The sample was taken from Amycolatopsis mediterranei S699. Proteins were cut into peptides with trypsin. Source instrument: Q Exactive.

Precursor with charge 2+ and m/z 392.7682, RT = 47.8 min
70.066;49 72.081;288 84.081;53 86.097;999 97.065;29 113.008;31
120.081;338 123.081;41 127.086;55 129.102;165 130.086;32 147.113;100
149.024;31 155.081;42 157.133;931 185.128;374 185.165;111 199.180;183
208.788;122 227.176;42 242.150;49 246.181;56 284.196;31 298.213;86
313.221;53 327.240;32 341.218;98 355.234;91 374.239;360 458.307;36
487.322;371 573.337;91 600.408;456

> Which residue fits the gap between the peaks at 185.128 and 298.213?
Gap of 113.085 observed, consistent with residue mass 113.084 for leucine or isoleucine (L/I).

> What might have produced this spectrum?
ALLIGAVK
How sure: secure

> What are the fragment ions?
ion	m/z
immonium V	72.08
immonium K-NH3	84.08
immonium L/I	86.10
y1-H2O+	129.10
y1-NH3+	130.09
y1+	147.11
a2+	157.13
b2+	185.13
LL-CO internal	199.18
LL internal	227.18
IGA internal	242.15
y2+	246.18
LIG internal	284.20
b3+	298.21
IGAV internal	341.22
LIGA internal	355.23
y4+	374.24
y5+	487.32
y6+	600.41

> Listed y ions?
y1, y2, y4, y5 and y6.

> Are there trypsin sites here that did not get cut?
No.

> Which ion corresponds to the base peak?
You are looking at immonium L/I at m/z 86.097, which corresponds to the immonium ion of leucine or isoleucine.

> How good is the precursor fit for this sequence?
The m/z should be 392.7682 in theory, so the error is 0.0 ppm.